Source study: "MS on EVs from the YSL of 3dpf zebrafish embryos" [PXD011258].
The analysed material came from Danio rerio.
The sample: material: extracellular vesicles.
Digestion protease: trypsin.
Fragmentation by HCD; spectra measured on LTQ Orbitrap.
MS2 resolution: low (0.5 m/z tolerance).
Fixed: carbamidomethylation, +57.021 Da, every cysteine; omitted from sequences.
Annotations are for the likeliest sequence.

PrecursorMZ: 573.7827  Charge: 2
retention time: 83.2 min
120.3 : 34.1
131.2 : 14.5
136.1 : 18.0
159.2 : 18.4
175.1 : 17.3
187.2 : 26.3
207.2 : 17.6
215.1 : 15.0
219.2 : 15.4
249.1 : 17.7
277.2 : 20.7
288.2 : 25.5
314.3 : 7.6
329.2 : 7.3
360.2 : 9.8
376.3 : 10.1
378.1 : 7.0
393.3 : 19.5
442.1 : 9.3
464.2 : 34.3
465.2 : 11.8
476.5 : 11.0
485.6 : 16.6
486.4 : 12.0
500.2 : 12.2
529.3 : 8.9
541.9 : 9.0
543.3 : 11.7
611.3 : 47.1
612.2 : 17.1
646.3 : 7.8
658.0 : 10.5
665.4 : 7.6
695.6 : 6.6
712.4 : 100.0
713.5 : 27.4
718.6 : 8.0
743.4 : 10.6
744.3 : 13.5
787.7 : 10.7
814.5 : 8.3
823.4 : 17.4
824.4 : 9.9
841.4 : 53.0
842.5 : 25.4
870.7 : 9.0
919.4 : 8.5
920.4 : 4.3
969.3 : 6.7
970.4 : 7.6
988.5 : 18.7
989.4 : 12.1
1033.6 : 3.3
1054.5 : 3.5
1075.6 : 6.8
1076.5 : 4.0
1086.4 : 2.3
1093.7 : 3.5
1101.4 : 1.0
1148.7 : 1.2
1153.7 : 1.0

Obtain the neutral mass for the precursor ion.
The expression (m/z − 1.00728) × 2 evaluates to 1145.551 Da.

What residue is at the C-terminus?
R, arginine.

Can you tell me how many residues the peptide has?
It has 10 residues.

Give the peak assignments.
175.1 -> y_1+ +R; 393.3 -> y_3+ +FA; 464.2 -> y_4+ +A; 611.3 -> y_5+ +F; 712.4 -> y_6+ +T; 841.4 -> y_7+ +E; 988.5 -> y_8+ +F; 1075.6 -> y_9+ +S; 159.2 -> b_2+ +AS; 376.3 -> y_3-NH3+; 823.4 -> y_7-H2O+; 970.4 -> y_8-H2O+; 288.2 -> b_3-H2O+; 665.4 -> b_6-H2O+; 131.2 -> a_2+; 120.3 -> immonium F; 465.2 -> y_4+ M+1; 612.2 -> y_5+ M+1; 713.5 -> y_6+ M+1; 824.4 -> y_7-H2O+ M+1; 842.5 -> y_7+ M+1; 989.4 -> y_8+ M+1; 1076.5 -> y_9+ M+1

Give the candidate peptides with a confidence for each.
1. ASFETFAFAR 0.99